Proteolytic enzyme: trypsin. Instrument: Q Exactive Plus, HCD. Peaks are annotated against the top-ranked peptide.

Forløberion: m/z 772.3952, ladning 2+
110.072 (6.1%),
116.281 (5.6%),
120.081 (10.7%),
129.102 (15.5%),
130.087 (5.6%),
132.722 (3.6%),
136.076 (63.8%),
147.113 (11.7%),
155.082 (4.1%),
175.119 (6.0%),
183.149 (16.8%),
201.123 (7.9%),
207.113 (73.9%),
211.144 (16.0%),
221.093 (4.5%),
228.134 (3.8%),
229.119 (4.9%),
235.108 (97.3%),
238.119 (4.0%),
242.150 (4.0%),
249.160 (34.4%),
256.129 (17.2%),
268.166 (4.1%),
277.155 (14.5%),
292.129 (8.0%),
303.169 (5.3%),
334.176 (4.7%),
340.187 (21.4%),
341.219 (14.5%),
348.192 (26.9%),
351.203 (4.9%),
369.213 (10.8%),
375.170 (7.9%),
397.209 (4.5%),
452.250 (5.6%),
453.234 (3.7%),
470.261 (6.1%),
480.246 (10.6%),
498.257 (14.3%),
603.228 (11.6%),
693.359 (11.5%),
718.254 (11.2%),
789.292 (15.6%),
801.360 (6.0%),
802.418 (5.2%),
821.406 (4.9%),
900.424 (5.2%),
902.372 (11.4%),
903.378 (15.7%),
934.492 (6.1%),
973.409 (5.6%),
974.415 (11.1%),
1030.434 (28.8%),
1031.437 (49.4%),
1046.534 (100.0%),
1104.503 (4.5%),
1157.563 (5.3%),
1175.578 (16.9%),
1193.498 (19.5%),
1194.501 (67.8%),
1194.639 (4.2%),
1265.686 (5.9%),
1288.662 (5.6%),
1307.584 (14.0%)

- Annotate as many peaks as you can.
  120.081 [imm F] | 129.102 [y1-H2O] | 130.087 [y1-NH3] | 147.113 [y1] | 228.134 [a3] | 238.119 [b3-H2O] | 256.129 [b3] | 268.166 [internal GPL] | 340.187 [internal PLE] | 341.219 [a4] | 351.203 [b4-H2O] | 369.213 [b4] | 397.209 [internal GPLE] | 470.261 [a5] | 480.246 [b5-H2O] | 498.257 [b5] | 693.359 [y11++] | 801.360 [internal PFSC(nem)QL] | 802.418 [y6] | 1046.534 [y8] | 1157.563 [y9-H2O] | 1175.578 [y9] | 1288.662 [y10]

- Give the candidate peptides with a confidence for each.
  {"TGPLEPFSC(nem)QLVK": "99%"}
Another precursor seems to contribute: AYIYGALADC(nem)C(nem)K, charge 2, m/z 770.84; its peaks: 235.108 [b2] | 348.192 [b3] | 375.170 [y2] | 603.228 [y3] | 718.254 [y4] | 789.292 [y5] | 902.372 [y6] | 973.409 [y7] | 1030.434 [y8] | 1193.498 [y9]